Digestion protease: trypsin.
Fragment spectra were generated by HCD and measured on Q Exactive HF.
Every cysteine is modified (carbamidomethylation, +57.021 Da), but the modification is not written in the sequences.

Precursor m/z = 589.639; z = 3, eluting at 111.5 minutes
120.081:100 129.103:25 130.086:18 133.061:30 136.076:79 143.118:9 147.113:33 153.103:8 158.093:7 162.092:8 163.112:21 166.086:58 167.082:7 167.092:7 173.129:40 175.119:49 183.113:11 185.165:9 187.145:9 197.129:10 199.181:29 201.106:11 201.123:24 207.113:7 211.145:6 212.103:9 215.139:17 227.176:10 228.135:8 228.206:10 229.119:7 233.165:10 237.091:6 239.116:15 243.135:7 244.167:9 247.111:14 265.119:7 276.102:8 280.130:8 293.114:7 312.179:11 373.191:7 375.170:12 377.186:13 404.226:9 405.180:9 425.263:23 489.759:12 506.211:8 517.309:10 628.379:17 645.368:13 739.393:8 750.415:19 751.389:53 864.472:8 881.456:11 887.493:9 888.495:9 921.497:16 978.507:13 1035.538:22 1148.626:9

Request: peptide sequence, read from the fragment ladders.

The uncharged mass of the precursor at m/z 589.639 (3+) is 1765.895 Da.

y ladder from the C-terminus, baseline water + proton = 19.018:
y1 175.119: +156.101 = R
y2 312.179: +137.060 = H
y3 425.263: +113.084 = L/I
y5 751.389: +326.126 = a gap consistent with Y + Y
y6 864.472: +113.083 = L/I
y7 921.497: +57.025 = G
y8 1035.538: +114.041 = N
y9 1148.626: +113.088 = L/I
MH+ exceeds the last y ion by 618.28, corresponding to an unresolved gap

Reading the b ions from the N-terminus, with a proton (1.007) as the start:
b2 247.111: +246.104 = tentatively M(+15.99) + V, order unknown
b3 375.170: +128.059 = Q
b4 506.211: +131.041 = M

Between the cleavages of b 506.211 and y 1148.626, by the precursor mass: 113.07 = L/I

Together the steps give [246.104 Da]QMLLNGL[326.126 Da]LHR, with each open stretch written as its mass. Leu and Ile weigh the same, so both are written L.

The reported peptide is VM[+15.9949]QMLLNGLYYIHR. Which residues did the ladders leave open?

246.104: VM[+15.9949], 246.104 by calculation
326.126: YY, 326.127 by calculation
Peptide mass: 1765.901 Da (calculated).

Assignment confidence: confident
Matched peaks: imm Y (136.076), y1-NH3 (158.093), y1 (175.119), b2-CH4SO (183.113), b2 (247.111), y2 (312.179), internal QML (373.191), b3 (375.170), y3 (425.263), b4 (506.211), y5 (751.389), y6 (864.472), y7 (921.497), y8 (1035.538), y9 (1148.626)